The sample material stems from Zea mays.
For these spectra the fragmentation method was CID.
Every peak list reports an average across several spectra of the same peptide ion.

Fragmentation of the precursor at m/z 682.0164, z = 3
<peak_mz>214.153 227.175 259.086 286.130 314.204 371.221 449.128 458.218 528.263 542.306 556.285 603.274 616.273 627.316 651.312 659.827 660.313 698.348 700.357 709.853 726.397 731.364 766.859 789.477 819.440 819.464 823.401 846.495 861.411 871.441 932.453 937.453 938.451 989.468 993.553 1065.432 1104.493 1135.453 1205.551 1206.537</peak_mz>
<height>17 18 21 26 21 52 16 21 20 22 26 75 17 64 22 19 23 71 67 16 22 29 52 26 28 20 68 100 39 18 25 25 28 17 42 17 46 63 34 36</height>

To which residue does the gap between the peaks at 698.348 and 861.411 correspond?
gap=163.063; residue=tyrosine (Y); residue mass=163.063

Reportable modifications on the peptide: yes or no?
Yes, the peptide has deamidation on N10.

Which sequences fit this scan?
VADILDVLTN[+0.9840]GAYASVEHR (high)

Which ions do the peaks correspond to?
227.175 internal-IL; 286.130 b3; 314.204 internal-VLT; 458.218 y8-NH3++; 603.274 y11++; 627.316 b6; 651.312 y12-NH3++; 659.827 y12++; 698.348 y6; 700.357 y13-H2O++; 726.397 b7; 766.859 y14++; 823.401 y15++; 861.411 y7; 871.441 y16-NH3++; 932.453 y8; 937.453 y17++; 989.468 y9; 1104.493 y10; 1205.551 y11; 1206.537 y11 isotope

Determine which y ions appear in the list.
y6, y7, y8, y9, y10, y11, y12, y14, y15 and y17.

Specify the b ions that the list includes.
b3, b6 and b7.

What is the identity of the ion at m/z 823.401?
The signal at m/z 823.401 is annotated y15++: the last 15 residues (LDVLTNGAYASVEHR), charge 2+.